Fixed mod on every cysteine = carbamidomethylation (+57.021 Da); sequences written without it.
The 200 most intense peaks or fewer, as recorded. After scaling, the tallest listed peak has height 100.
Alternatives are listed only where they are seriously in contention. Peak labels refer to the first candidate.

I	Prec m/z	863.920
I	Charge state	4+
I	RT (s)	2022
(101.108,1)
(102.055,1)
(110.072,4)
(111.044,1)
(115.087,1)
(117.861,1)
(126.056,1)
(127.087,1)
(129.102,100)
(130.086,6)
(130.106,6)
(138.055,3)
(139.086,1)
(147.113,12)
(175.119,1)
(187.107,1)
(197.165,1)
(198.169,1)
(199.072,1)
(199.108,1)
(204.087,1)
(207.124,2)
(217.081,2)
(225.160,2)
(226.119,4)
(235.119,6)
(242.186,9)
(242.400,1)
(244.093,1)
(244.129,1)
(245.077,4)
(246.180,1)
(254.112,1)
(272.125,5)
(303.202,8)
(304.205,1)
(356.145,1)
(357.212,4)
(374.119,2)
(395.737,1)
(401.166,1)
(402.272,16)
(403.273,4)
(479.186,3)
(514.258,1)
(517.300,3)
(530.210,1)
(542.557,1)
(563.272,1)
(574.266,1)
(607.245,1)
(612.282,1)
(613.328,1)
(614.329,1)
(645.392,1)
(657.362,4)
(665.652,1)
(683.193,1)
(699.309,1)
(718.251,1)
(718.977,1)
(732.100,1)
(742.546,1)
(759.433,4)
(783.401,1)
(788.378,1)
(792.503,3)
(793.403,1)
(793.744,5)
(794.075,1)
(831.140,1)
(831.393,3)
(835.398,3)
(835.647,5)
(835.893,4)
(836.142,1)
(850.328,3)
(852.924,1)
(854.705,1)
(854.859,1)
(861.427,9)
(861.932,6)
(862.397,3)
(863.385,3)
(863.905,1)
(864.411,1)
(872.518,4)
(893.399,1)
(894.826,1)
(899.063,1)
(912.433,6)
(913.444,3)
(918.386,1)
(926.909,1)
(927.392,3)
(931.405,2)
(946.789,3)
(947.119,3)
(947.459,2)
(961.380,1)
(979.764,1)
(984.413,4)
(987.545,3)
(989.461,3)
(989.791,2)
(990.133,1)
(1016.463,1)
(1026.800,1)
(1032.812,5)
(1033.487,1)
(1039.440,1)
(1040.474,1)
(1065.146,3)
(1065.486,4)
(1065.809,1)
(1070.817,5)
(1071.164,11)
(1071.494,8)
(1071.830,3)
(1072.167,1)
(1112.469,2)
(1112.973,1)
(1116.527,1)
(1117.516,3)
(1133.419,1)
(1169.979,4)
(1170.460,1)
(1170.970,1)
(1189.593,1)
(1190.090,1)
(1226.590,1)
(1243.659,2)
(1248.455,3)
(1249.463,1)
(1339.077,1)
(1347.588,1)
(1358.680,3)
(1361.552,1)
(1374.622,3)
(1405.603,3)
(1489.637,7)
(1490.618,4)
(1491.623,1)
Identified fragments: 147.113 = y1 | 246.180 = y2 | 303.202 = y3 | 402.272 = y4 | 517.300 = y5 | 645.392 = y6 | 759.433 = y7 | 872.518 = y8 | 987.545 = y9 | 1243.659 = y11 | 1358.680 = y12 | 861.427 = y15^2 | 1189.593 = y21^2 | 793.403 = y21^3 | 989.461 = y26^3 | 1070.817 = y28^3 | 835.398 = y29^4 | 242.186 = b2 | 357.212 = b3 | 1374.622 = b12 | 1489.637 = b13 | 129.102 = y1-H2O | 130.086 = y1-NH3 | 613.328 = y11-H2O^2 | 225.160 = b2-NH3 | 235.119 = b4-NH3^2 | 699.309 = b6-NH3 | 272.125 = internal-DVG | 374.119 = internal-DEE | 479.186 = internal-PHED | 607.245 = internal-PHEDQ | 101.108 = imm. K | 102.055 = imm. E | 110.072 = imm. H | 130.106 = y1-H2O isotope | 304.205 = y3 isotope | 403.273 = y4 isotope | 793.744 = y21^3 isotope | 794.075 = y21^3 2nd isotope | 835.647 = y29^4 isotope | 835.893 = y29^4 2nd isotope | 836.142 = y29^4 3rd isotope | 861.932 = y15^2 isotope | 989.791 = y26^3 isotope | 990.133 = y26^3 2nd isotope | 1190.090 = y21^2 isotope
Rank 1: LKDEETNEDSGRDLKPHEDQQDINKDVGVK with an M+1 precursor, probability 85% / none of these, probability 15%
PTMs: none; Matched intensity: 60%; Backbone bonds with an ion: 19 of 29; From protein: Erbin (ERBIN, Q96RT1); Measured neutral mass: 3451.651 Da (M+1 peak); Order not shown by the fragments: E5-D9, S10-R12, L14-K15, P16-E18

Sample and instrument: The sample analysed here came from Homo sapiens. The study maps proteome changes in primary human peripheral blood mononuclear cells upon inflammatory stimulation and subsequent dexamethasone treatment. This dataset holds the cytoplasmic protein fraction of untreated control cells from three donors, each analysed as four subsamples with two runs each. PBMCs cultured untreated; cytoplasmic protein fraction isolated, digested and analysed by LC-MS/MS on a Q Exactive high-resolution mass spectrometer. Sample details: material: peripheral blood mononuclear cells; treatment: untreated control; extract: cytoplasmic proteins; method: LC-MS/MS, Q Exactive. The protease here was trypsin. Method used for fragmentation: HCD.